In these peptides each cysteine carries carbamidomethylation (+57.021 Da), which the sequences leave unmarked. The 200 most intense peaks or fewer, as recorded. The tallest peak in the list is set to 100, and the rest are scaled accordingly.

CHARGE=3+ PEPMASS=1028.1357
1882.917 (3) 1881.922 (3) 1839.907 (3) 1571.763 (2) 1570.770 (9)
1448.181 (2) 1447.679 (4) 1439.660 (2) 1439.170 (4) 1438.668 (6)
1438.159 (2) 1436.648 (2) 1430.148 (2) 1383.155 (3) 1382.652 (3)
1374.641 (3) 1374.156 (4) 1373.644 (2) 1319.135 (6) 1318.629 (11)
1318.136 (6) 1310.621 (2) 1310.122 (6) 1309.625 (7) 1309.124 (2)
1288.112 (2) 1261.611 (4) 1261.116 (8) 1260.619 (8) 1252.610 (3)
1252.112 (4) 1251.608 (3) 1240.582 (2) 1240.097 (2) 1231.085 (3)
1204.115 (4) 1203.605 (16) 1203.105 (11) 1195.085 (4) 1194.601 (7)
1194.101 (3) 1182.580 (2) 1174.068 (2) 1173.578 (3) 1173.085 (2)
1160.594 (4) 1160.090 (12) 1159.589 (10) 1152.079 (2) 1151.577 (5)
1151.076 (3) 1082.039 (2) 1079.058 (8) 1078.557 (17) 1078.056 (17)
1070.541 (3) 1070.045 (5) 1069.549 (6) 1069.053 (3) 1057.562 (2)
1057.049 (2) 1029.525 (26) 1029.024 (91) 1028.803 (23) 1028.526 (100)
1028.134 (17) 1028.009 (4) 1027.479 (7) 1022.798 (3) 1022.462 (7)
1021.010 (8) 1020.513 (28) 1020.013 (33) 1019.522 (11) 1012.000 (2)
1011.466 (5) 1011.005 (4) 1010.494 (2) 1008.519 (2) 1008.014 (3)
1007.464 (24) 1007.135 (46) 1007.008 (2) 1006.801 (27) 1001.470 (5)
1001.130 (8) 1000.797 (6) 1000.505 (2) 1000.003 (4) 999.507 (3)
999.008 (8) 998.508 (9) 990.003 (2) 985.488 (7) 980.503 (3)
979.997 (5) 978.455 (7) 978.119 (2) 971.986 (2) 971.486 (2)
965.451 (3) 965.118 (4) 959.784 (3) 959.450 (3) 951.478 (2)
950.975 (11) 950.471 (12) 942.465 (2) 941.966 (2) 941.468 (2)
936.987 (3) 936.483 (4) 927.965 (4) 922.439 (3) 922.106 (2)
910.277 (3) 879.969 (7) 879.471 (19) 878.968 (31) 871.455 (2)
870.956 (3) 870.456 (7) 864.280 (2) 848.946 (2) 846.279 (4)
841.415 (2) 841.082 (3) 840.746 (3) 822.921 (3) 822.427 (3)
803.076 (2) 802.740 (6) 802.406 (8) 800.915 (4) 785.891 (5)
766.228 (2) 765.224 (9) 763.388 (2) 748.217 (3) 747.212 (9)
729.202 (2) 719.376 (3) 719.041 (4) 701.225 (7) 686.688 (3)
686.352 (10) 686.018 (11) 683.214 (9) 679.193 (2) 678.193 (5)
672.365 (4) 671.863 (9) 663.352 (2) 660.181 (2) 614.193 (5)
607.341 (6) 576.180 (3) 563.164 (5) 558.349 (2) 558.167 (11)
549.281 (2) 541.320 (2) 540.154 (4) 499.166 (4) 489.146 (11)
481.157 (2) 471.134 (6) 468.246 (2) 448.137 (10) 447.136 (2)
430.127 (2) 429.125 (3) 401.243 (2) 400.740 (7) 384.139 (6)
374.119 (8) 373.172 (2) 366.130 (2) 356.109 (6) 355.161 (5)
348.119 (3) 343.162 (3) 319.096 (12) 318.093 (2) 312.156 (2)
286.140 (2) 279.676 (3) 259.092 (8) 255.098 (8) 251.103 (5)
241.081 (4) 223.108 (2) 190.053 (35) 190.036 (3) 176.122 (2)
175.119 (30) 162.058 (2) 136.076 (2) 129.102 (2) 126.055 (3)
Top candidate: [Acetyl]-M[Oxidation]EEDDSYVPSDLTAEERQELENIRR
Certainty: secure
Molecular formula: C126H200N36O52S; Calculated monoisotopic mass: 3081.3833 Da; Intensity explained: 58%; Bond coverage: 16 of 24; Protein: Cytohesin-1 (CYTH1, Q15438); Location: 1-25; Species: Homo sapiens; Neutral mass: 3081.385 Da; Stretches of unproven order: V8-P9, T13-E15, R17-E19, L20-E21, N22-R24
Peak annotations: 175.119 [y1+], 558.349 [y4+], 279.676 [y4++], 400.740 [y6++], 607.341 [y9++], 671.863 [y10++], 822.427 [y13++], 878.968 [y14++], 936.483 [y15++], 979.997 [y16++], 1078.056 [y18++], 1159.589 [y19++], 1203.105 [y20++], 1260.619 [y21++], 1318.136 [y22++], 1382.652 [y23++], 922.106 [y23+++], 965.118 [y24+++], 190.053 [b1+], 319.096 [b2+], 448.137 [b3+], 563.164 [b4+], 678.193 [b5+], 765.224 [b6+], 541.320 [y4-NH3+], 663.352 [y10-NH3++], 763.388 [y12-NH3++], 870.456 [y14-NH3++], 927.965 [y15-NH3++], 971.486 [y16-NH3++], 1019.522 [y17-H2O++], 1020.013 [y17-NH3++], 1069.053 [y18-H2O++], 1069.549 [y18-NH3++], 1151.076 [y19-NH3++], 1194.101 [y20-H2O++], 1194.601 [y20-NH3++], 1251.608 [y21-H2O++], 1309.124 [y22-H2O++], 1309.625 [y22-NH3++], 1373.644 [y23-H2O++], 1438.159 [y24-H2O++], 1438.668 [y24-NH3++], 255.098 [b2-CH4SO+], 384.139 [b3-CH4SO+], 499.166 [b4-CH4SO+], 614.193 [b5-CH4SO+], 660.181 [b5-H2O+], 701.225 [b6-CH4SO+], 747.212 [b6-H2O+], 910.277 [b7-H2O+], 162.058 [a1+], 1006.801 [precursor-CH4SO+++], 1022.462 [precursor-NH3+++], 1028.134 [precursor+++], 223.108 [int. SY-CO], 241.081 [int. EE-H2O], 251.103 [int. SY], 259.092 [int. EE], 318.093 [int. DDS], 348.119 [int. DSY-H2O], 356.109 [int. EED-H2O], 366.130 [int. DSY], 374.119 [int. EED], 447.136 [int. EDDS], 481.157 [int. DDSY], 489.146 [int. EEDD], 136.076 [Y immonium], 176.122 [y1+ isotope], 401.243 [y6++ isotope], 672.365 [y10++ isotope], 679.193 [b5+ isotope], 748.217 [b6-H2O+ isotope], 766.228 [b6+ isotope], 822.921 [y13++ isotope], 870.956 [y14-NH3++ isotope], 871.455 [y14-NH3++ 2nd isotope], 879.471 [y14++ isotope], 879.969 [y14++ 2nd isotope], 922.439 [y23+++ isotope], 936.987 [y15++ isotope], 965.451 [y24+++ isotope], 971.986 [y16-NH3++ isotope], 980.503 [y16++ isotope], 1007.135 [precursor-CH4SO+++ isotope], 1007.464 [precursor-CH4SO+++ 2nd isotope], 1020.513 [y17-NH3++ isotope], 1021.010 [y17-NH3++ 2nd isotope], 1022.798 [precursor-NH3+++ isotope], 1070.045 [y18-NH3++ isotope], 1070.541 [y18-NH3++ 2nd isotope], 1078.557 [y18++ isotope], 1079.058 [y18++ 2nd isotope], 1151.577 [y19-NH3++ isotope], 1152.079 [y19-NH3++ 2nd isotope], 1160.090 [y19++ isotope], 1160.594 [y19++ 2nd isotope], 1203.605 [y20++ isotope], 1204.115 [y20++ 2nd isotope], 1252.112 [y21-H2O++ isotope], 1252.610 [y21-H2O++ 2nd isotope], 1261.116 [y21++ isotope], 1261.611 [y21++ 2nd isotope], 1310.122 [y22-NH3++ isotope], 1310.621 [y22-NH3++ 2nd isotope], 1318.629 [y22++ isotope], 1319.135 [y22++ 2nd isotope], 1374.156 [y23-H2O++ isotope], 1383.155 [y23++ isotope], 1439.170 [y24-NH3++ isotope], 1439.660 [y24-NH3++ 2nd isotope]

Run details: Sample species: Homo sapiens. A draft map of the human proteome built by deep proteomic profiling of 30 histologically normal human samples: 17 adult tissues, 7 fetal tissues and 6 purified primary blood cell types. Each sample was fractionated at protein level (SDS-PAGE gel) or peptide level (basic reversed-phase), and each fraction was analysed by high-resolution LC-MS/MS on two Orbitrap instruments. Digestion protease: trypsin. Dissociation method: HCD.